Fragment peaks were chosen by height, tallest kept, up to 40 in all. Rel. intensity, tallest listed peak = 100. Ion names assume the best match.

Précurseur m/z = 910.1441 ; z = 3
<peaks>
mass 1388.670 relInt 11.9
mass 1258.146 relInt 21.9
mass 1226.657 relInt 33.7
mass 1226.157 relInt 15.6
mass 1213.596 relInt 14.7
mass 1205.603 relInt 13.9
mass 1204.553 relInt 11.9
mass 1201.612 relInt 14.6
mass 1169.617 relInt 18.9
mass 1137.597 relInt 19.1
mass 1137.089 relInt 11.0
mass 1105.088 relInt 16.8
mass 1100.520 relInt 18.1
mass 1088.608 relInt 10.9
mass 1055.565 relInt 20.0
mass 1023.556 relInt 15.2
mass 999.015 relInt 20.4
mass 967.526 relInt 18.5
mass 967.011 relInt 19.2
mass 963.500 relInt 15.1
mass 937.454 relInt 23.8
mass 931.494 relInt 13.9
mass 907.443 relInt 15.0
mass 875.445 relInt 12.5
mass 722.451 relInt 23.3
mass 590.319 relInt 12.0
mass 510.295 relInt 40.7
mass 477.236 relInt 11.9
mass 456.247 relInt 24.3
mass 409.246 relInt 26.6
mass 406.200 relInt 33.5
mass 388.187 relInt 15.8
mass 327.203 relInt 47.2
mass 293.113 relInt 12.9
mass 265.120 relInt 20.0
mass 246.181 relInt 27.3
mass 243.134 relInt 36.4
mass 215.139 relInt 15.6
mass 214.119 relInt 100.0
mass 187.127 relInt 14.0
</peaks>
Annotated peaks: 246.181: y2, 409.246: y3, 510.295: y4, 722.451: y6, 963.500: y16++, 999.015: y17++, 1055.565: y18++, 1137.089: y19++, 1201.612: y20++, 1258.146: y21++, 214.119: b2, 327.203: b3, 456.247: b4, 1023.556: y18-CH4SO++, 1105.088: y19-CH4SO++, 1169.617: y20-CH4SO++, 1226.157: y21-CH4SO++, 215.139: internal IT, 243.134: internal LE, 265.120: internal TY, 293.113: internal EY, 388.187: internal LEY-H2O, 406.200: internal LEY, 477.236: internal EYLA, 1137.597: y19++ isotope, 1226.657: y21-CH4SO++ isotope
Call: NVLEYLAITEVVDRM[+15.9949]EDLVTYVK
Estimated probability: 0.90
Elemental formula: C122H198N28O40S | Cleavages seen: 10 of 22 | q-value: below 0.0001 | From protein: Vinculin (DPMN_012852, A0A9D4N7T8) | Location: 120-142 | Residues the ladder does not order: N1-V2, I8-D17, L18-V19, V22-K23

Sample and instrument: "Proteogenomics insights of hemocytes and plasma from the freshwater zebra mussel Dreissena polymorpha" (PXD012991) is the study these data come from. The analysed material came from Dreissena polymorpha. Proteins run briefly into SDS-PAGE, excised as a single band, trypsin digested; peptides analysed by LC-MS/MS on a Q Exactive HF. Digestion of the proteins employed trypsin.